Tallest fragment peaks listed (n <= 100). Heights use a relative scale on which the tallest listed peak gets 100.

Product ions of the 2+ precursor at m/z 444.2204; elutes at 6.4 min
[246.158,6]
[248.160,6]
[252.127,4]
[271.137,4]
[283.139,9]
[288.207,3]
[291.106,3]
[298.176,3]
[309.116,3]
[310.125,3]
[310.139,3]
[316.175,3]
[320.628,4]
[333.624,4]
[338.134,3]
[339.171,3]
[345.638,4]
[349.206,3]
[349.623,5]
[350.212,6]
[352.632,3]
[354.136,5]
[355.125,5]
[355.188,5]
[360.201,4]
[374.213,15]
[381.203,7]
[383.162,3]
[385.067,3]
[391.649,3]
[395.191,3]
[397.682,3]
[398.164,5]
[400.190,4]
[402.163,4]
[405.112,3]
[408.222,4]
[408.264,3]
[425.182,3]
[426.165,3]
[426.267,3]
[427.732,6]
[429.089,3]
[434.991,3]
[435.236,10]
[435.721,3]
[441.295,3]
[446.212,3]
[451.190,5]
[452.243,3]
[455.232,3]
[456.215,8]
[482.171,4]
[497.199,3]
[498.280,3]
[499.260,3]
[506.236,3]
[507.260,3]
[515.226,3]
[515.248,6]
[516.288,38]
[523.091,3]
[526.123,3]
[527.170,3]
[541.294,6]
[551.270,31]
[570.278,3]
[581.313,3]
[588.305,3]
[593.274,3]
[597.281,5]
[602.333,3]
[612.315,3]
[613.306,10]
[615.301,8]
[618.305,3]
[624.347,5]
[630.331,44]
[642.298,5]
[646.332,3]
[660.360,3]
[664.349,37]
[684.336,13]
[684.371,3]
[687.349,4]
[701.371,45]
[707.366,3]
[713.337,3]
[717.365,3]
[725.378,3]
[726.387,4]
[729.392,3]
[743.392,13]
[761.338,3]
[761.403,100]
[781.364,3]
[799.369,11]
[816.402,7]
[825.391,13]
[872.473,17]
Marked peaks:
y2: 246.158
b4-18: 354.136
b4-17: 355.125
y3: 374.213
y8-17^2: 400.190
b5-18: 425.182
b5-17: 426.165
b6-17: 497.199
y5-17: 499.260
y5: 516.288
y6-17: 613.306
y6: 630.331
y7-17: 684.336
y7: 701.371
y8-17: 799.369
y8: 816.402
Candidate peptides: {"ADANAAQAR": "99%"}
Modifications: none; Chemical formula: C34H58N14O14; Precursor mass error: +0.6 ppm; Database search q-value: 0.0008; Protein's organism: Caulobacter vibrioides

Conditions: The specimen is from Caulobacter vibrioides NA1000. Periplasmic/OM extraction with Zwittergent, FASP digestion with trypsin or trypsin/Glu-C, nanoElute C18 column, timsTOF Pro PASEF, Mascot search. Sample conditions: strain: NA1000; medium: PYE. The proteins underwent trypsin digestion. The spectra were recorded on timsTOF Pro.